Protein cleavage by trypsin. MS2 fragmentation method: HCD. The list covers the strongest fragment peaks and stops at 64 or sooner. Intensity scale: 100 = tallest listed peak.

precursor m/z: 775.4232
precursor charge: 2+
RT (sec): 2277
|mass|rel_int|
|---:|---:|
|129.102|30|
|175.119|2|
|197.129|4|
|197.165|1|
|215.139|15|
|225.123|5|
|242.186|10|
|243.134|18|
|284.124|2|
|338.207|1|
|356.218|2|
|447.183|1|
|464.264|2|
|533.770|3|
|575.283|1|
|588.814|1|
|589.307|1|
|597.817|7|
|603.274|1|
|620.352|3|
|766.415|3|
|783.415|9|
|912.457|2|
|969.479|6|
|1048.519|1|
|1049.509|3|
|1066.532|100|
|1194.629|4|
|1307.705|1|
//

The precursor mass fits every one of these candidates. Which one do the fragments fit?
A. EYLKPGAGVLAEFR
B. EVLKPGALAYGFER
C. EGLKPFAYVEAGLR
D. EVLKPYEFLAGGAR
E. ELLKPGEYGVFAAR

Choose E, ELLKPGEYGVFAAR.

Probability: 99%
Interpreted peaks: 175.119 -> y1 | 215.139 -> a2 | 225.123 -> b2-H2O | 242.186 -> int. LK | 243.134 -> b2 | 284.124 -> int. PGE | 338.207 -> b3-H2O | 356.218 -> b3 | 464.264 -> y4 | 533.770 -> y10²⁺ | 588.814 -> y11-H2O²⁺ | 589.307 -> y11-NH3²⁺ | 597.817 -> y11²⁺ | 603.274 -> int. PGEYGV | 620.352 -> y6 | 766.415 -> prec-H2O²⁺ | 783.415 -> y7 | 912.457 -> y8 | 969.479 -> y9 | 1048.519 -> y10-H2O | 1049.509 -> y10-NH3 | 1066.532 -> y10 | 1194.629 -> y11 | 1307.705 -> y12